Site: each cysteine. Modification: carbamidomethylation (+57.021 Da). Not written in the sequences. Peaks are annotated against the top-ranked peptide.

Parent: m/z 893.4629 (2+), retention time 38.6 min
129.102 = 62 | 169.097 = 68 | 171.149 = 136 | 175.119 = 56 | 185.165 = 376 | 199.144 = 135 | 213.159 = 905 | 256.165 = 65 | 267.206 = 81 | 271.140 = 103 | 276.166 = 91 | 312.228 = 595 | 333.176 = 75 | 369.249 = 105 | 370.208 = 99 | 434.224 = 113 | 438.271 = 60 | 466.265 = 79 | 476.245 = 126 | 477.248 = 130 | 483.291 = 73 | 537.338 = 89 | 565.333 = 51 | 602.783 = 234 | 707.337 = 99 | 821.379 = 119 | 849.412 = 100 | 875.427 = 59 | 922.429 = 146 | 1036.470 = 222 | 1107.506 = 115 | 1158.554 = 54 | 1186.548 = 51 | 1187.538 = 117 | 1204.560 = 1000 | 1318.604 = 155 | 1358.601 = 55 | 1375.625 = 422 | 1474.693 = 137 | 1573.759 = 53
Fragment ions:
  333.176 y3 +AS(+27.99)K
  434.224 y4 +T
  707.337 y6 +CL
  821.379 y7 +N
  922.429 y8 +T
  1036.470 y9 +N
  1107.506 y10 +A
  1204.560 y11 +P
  602.783 y11(2+)
  1318.604 y12 +N
  1375.625 y13 +G
  1474.693 y14 +V
  1573.759 y15 +V
  213.159 b2 +VI
  312.228 b3 +V
  129.102 y1-H2O
  1186.548 y11-H2O
  1187.538 y11-NH3
  1358.601 y13-NH3
  565.333 b6-NH3
  185.165 a2
  169.097 internal-PA
  171.149 internal-VV-CO
  199.144 internal-VV
  256.165 internal-VVG
  271.140 internal-VGN
  369.249 internal-IVVG
  370.208 internal-VVGN
Ranking:
1) VIVVGNPANTNCLTAS(+27.99)K [high]
Modifications: formylation on S16; Explained intensity: 85%; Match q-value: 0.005; Observed mass: 1784.911 Da

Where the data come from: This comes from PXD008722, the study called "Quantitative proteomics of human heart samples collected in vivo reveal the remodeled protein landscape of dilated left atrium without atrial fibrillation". The biological material was derived from Homo sapiens. Experimental condition: material: right atrium biopsy; clinical group: mitral valve regurgitation; fraction: 3. Cleavage enzyme: trypsin. Fragment spectra were generated by HCD and measured on Q Exactive.